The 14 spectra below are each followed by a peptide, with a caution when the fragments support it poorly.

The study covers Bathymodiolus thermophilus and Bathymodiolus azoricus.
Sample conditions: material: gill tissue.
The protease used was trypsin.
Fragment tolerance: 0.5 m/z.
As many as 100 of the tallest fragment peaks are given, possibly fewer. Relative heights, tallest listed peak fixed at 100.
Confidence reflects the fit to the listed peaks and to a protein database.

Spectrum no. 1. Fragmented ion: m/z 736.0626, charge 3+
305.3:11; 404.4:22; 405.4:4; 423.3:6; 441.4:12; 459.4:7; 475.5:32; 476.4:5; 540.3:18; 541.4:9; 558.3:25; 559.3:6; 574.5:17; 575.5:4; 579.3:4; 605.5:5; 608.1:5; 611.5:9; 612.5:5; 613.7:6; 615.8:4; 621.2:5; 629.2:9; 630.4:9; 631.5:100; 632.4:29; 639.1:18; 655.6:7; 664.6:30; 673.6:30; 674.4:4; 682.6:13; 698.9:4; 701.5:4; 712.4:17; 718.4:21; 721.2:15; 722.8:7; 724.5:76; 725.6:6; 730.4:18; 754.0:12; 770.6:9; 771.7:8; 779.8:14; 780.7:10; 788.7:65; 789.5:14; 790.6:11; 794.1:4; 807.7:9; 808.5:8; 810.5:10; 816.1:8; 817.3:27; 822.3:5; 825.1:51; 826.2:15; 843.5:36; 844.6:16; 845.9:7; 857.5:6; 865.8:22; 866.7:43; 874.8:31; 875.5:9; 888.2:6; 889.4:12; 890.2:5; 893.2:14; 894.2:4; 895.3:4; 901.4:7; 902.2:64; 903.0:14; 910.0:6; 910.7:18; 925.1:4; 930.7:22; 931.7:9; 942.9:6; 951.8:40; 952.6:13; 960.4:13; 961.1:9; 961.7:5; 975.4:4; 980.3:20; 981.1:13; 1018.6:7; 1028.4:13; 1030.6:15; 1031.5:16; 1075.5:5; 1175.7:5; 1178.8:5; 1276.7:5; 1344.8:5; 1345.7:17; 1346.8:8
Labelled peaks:
ion	m/z
y3	305.3
y4	404.4
y5	475.5
y6	574.5
y7	631.5
y10	930.7
y11	1031.5
y12	1178.8
y17++	825.1
y18++	874.8
y19++	910.0
b6	459.4
b7	558.3
b8	629.2
b12	1028.4
b13	1175.7
b14	1276.7
b14++	639.1
b17++	788.7
b18++	817.3
b19++	866.7
b20++	902.2
b21++	951.8
b22++	980.3
b23++	1030.6
b7-H2O	540.3
b20-H2O++	893.2
b15-H2O++ or y14-H2O++	673.6
y14++ or b15++	682.6
y9 or b10	843.5
y4 isotope	405.4
y5 isotope	476.4
b7 isotope	559.3
y6 isotope	575.5
y7 isotope	632.4
y10 isotope	931.7
Assignment: GGTATAVADVGQFTSIVGVAVGTK - 99%

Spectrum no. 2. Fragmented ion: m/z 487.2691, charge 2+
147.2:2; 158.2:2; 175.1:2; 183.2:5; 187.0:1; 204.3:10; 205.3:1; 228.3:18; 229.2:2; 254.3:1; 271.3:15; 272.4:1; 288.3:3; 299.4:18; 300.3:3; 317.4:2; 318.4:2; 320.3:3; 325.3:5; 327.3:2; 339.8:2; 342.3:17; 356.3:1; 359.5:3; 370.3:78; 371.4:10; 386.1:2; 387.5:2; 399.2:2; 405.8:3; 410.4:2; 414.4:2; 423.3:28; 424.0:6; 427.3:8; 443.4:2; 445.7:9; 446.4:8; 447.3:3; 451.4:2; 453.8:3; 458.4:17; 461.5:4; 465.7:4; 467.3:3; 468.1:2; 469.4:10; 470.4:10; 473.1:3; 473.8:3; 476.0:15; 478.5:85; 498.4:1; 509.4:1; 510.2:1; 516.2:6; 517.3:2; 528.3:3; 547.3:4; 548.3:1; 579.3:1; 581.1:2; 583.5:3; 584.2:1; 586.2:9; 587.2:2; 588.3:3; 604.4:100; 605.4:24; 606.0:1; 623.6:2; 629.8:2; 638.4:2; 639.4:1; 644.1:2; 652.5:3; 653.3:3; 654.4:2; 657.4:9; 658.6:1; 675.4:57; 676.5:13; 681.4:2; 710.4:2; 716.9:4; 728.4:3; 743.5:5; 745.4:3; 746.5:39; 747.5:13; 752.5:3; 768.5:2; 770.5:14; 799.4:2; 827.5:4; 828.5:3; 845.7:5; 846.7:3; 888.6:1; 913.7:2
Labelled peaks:
ion	m/z
y1	147.2
y2	204.3
y3	317.4
y4	446.4
y6	604.4
y7	675.4
y8	746.5
y9++	423.3
b3	228.3
b4	299.4
b5	370.3
b6	427.3
b7	528.3
b8	657.4
b9	770.5
b10	827.5
b9-H2O	752.5
a4	271.3
a5	342.3
precursor-H2O++	478.5
b5 isotope	371.4
y4 isotope	447.3
y6 isotope	605.4
y7 isotope	676.5
y8 isotope	747.5
Assignment: GAVAAGTELGK - 99%

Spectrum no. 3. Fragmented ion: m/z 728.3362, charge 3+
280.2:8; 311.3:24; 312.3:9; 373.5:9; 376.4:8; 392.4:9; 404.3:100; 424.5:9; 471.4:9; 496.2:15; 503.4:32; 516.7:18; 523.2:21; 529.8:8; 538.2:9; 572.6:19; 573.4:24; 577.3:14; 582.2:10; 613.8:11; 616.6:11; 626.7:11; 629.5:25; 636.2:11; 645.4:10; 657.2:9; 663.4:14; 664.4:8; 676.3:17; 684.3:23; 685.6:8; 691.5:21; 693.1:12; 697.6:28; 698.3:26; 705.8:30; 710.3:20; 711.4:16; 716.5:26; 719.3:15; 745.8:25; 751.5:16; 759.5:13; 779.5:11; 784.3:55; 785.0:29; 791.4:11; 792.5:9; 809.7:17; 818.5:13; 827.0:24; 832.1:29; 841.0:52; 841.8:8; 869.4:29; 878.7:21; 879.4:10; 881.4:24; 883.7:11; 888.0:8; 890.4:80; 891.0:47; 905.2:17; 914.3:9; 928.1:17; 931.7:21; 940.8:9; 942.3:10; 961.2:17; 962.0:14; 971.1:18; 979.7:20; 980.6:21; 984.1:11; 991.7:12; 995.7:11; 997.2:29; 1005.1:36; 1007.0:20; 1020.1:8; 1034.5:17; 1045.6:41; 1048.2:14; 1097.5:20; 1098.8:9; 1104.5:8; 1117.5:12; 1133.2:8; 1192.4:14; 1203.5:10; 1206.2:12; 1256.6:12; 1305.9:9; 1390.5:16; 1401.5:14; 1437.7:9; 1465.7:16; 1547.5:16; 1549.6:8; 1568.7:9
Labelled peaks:
ion	m/z
y3	404.3
y4	503.4
y10++	582.2
b6	577.3
b7	676.3
b8	791.4
b12	1192.4
b15++	784.3
b16++	841.0
b17++	890.4
b19++	1005.1
b6-H2O++	280.2
Assignment: TAAFADVDNDGDLDM[+15.9949]LVTQR - 99%

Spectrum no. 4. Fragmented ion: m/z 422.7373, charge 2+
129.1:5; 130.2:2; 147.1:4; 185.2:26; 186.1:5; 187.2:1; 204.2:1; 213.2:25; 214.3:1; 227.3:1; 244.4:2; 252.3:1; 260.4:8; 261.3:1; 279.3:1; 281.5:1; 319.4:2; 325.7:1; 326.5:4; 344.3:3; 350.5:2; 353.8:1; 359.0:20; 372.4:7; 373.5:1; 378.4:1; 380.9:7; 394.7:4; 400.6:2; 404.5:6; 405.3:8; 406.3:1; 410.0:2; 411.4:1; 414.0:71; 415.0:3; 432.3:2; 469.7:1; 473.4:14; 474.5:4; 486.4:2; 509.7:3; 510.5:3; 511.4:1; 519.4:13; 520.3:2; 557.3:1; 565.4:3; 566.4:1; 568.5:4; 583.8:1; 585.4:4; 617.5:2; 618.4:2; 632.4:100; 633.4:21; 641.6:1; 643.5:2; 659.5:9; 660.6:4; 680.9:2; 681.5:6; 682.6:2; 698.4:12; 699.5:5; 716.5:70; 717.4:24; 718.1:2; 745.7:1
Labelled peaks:
ion	m/z
y1	147.1
y2	260.4
y4	473.4
y5	659.5
y6	716.5
y6++	359.0
b3	186.1
b6	585.4
b7	698.4
a4	344.3
precursor-H2O++	414.0
y4 isotope	474.5
y5 isotope	660.6
y6 isotope	717.4
Assignment: GAGWNVLK - 99%

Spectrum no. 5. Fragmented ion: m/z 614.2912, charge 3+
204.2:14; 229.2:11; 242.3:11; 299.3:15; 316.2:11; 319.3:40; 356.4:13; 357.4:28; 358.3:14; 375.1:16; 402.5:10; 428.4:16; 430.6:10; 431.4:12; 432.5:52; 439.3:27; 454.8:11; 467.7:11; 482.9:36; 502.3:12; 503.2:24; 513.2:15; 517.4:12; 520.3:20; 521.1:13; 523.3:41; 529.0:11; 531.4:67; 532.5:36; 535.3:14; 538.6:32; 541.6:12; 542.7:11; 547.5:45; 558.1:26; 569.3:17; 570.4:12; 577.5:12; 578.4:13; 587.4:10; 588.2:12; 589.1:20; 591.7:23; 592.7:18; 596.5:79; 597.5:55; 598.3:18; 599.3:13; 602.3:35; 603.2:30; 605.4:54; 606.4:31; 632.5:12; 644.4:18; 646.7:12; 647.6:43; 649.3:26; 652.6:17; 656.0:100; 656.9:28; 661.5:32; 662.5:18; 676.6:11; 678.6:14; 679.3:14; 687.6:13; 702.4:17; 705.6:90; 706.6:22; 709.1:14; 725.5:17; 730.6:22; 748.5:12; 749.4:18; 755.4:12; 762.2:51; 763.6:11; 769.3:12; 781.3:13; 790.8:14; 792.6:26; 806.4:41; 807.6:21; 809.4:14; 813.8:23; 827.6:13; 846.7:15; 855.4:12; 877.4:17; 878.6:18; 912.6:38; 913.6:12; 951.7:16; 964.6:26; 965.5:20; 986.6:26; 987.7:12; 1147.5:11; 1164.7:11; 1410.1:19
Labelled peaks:
ion	m/z
y2	204.2
y3	319.3
y4	432.5
y5	531.4
y6	678.6
y7	792.6
y9	964.6
y9++	482.9
y10++	547.5
y12++	661.5
b5	520.3
b6	649.3
b7	748.5
b8	877.4
b8++	439.3
b12++	656.0
b13++	705.6
b14++	762.2
b5-H2O	502.3
y9 isotope	965.5
Assignment: FDGTVEVEGDNFVIDGK - 99%

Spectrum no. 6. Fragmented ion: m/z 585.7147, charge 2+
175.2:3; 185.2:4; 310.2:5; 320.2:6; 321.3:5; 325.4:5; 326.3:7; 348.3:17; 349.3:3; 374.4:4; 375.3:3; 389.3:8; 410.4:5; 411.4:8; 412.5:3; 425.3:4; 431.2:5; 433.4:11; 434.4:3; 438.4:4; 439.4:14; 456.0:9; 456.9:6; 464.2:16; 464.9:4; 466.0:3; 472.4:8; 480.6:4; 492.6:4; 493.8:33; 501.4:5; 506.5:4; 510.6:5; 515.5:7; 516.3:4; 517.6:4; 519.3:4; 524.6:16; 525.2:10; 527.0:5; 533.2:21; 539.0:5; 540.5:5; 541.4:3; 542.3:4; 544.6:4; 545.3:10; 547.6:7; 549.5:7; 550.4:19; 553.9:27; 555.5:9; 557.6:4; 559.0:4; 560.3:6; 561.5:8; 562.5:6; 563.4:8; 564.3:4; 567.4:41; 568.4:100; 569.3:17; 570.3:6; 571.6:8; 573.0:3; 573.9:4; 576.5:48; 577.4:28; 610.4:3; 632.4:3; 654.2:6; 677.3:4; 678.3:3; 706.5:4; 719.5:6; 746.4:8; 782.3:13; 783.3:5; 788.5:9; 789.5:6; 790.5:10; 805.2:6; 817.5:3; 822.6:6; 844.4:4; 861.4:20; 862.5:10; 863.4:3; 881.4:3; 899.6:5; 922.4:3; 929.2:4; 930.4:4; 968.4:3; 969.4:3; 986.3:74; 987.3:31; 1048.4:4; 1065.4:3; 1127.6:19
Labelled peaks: none
Assignment: no confident match

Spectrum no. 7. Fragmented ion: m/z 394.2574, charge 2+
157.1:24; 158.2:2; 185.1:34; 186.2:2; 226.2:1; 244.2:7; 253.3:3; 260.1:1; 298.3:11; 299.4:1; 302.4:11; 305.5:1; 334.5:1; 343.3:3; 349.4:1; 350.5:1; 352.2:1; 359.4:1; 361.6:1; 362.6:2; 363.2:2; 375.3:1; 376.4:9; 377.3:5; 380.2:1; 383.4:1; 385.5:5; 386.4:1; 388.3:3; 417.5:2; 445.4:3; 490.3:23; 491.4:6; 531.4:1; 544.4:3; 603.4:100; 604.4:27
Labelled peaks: none
Assignment: no reliable match

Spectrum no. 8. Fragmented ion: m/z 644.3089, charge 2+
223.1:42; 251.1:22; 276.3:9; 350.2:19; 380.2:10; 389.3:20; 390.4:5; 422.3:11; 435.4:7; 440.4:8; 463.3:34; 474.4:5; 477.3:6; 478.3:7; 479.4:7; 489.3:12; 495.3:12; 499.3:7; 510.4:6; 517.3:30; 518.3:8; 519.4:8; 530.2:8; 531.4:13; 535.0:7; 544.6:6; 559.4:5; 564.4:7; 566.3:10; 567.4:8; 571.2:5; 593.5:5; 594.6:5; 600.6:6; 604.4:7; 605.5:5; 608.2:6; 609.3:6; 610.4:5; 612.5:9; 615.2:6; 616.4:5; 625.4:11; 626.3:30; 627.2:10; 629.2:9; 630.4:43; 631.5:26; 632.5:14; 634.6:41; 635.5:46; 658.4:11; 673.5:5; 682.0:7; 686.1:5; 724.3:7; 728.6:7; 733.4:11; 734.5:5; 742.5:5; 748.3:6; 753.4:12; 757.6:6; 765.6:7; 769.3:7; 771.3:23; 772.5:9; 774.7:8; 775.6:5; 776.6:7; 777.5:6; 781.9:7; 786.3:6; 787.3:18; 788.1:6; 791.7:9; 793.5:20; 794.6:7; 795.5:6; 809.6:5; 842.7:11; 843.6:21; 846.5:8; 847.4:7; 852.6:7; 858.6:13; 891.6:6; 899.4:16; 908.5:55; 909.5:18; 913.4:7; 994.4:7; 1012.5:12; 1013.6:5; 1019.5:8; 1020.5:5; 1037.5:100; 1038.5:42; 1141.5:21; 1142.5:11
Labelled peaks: none
Assignment: unidentified

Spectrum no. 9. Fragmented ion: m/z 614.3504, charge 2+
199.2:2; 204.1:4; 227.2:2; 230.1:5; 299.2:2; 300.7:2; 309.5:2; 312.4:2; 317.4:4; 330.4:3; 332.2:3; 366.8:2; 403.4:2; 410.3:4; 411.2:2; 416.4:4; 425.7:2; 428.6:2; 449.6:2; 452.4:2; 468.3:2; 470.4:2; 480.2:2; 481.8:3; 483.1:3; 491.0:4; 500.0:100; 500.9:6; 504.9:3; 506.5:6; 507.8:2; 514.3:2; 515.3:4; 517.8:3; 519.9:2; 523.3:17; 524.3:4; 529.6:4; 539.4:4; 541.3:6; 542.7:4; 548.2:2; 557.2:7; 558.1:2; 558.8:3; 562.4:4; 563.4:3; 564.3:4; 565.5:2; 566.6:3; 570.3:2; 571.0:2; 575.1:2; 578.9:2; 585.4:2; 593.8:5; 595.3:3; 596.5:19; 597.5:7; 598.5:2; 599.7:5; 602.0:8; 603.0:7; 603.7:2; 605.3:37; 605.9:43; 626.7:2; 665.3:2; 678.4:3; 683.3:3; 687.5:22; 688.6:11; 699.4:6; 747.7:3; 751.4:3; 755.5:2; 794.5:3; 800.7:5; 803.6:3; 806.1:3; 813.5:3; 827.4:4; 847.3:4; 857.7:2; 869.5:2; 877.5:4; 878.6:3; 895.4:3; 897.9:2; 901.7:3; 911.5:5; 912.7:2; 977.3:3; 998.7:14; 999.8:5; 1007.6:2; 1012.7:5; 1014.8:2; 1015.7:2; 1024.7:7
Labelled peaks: none
Assignment: no peptide assigned

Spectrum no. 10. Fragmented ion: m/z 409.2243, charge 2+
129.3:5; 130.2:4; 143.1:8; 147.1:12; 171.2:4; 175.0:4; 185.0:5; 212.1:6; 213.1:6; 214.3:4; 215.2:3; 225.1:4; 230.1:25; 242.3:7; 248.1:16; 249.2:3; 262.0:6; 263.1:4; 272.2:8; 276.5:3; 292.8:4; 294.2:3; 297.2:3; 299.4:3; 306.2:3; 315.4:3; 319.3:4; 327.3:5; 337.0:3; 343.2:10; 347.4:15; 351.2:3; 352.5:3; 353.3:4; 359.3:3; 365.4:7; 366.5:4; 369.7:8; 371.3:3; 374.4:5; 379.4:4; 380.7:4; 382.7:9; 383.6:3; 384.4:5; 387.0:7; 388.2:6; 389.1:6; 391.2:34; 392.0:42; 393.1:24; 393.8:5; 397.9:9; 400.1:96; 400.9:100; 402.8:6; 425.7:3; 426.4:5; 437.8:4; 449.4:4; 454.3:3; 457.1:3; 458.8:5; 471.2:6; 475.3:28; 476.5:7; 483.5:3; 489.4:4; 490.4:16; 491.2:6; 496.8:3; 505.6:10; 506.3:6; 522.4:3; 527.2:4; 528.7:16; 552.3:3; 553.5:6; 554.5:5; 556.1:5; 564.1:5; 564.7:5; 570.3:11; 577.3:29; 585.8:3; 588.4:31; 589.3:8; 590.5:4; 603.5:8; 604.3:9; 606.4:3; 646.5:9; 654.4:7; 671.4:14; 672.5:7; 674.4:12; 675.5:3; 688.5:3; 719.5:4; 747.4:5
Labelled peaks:
ion	m/z
y1	147.1
y2	248.1
y3	347.4
y4	475.3
y5	588.4
b2	230.1
b3	343.2
b4	471.2
b5	570.3
b6	671.4
b2-H2O	212.1
b2-NH3	213.1
b4-NH3	454.3
b5-H2O	552.3
b6-NH3	654.4
precursor-H2O++	400.1
y4 isotope	476.5
y5 isotope	589.3
b6 isotope	672.5
Assignment: DNIQVTK - 75%

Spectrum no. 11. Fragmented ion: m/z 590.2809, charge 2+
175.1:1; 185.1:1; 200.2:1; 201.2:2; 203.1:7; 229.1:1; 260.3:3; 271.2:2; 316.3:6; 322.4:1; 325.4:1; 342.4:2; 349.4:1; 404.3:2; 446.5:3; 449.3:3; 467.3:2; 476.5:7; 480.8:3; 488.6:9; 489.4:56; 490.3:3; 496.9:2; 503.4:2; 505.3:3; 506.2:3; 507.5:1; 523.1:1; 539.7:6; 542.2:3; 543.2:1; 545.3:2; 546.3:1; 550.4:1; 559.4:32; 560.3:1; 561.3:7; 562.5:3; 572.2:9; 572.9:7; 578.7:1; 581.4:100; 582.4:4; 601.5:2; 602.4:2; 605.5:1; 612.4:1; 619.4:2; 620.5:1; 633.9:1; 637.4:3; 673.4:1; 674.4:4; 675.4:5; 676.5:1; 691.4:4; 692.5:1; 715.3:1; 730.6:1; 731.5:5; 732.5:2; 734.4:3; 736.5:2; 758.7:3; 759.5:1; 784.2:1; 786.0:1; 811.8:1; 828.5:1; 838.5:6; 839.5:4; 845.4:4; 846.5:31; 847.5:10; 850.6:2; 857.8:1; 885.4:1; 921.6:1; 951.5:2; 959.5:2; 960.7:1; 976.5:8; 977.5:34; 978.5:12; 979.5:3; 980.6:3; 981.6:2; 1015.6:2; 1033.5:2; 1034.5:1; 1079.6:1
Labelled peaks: none
Assignment: not identified

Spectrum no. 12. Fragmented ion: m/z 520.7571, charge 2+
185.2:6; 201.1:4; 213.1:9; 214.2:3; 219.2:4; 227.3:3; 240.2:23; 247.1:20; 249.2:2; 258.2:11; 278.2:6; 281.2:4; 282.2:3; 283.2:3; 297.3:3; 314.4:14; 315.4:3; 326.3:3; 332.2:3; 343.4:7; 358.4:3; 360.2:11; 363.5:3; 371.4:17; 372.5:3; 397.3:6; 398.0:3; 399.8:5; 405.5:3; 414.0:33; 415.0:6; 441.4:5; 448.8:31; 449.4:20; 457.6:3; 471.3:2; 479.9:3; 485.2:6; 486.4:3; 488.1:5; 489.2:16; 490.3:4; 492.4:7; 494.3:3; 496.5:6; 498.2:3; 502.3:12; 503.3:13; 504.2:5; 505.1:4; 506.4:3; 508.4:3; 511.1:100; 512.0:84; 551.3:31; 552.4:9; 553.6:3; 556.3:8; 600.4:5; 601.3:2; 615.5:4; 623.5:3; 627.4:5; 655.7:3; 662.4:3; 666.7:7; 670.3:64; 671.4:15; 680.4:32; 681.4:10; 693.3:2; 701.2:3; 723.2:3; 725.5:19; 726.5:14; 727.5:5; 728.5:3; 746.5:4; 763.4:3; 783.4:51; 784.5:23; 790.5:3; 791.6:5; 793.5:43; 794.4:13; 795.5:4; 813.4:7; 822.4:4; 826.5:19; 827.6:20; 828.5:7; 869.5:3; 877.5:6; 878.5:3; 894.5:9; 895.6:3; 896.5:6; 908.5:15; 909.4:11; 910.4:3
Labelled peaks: none
Assignment: unidentified

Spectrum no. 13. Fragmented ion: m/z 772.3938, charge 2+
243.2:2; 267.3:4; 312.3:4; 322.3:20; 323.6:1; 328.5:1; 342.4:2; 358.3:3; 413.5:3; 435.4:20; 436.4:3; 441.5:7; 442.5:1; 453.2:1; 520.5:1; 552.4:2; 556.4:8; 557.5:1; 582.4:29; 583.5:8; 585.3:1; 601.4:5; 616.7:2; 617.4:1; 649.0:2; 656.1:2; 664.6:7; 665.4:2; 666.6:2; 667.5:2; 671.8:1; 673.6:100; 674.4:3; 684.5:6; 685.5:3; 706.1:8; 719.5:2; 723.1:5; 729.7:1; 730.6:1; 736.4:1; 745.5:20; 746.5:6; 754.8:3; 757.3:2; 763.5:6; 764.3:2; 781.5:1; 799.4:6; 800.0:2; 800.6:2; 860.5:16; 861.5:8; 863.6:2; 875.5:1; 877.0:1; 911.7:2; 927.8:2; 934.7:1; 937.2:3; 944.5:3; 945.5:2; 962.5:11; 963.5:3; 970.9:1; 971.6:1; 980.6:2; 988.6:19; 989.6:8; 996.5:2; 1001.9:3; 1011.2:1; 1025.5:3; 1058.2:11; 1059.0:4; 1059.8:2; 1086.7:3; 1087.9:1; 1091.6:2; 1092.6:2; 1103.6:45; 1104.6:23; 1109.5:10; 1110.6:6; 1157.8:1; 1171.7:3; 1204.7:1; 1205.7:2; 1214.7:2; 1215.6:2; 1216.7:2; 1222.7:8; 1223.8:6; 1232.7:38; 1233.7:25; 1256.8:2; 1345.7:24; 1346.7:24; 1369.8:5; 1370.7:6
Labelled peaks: none
Assignment: unassigned

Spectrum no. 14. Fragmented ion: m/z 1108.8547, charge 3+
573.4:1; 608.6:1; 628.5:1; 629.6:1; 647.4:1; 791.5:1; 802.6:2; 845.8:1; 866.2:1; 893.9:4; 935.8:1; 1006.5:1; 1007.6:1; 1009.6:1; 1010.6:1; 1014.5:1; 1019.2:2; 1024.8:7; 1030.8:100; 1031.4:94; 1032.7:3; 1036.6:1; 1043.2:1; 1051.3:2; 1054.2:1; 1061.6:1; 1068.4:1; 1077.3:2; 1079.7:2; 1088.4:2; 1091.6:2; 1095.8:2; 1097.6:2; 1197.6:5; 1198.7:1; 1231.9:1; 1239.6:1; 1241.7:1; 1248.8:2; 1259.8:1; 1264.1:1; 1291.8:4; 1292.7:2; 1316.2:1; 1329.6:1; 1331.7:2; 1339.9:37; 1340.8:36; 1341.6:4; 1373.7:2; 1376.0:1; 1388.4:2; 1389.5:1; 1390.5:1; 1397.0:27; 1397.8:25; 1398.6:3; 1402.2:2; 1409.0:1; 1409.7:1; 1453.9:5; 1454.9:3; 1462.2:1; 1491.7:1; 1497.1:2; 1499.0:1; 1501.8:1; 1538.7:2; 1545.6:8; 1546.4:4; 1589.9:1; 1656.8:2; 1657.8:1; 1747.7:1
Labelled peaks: none
Assignment: unknown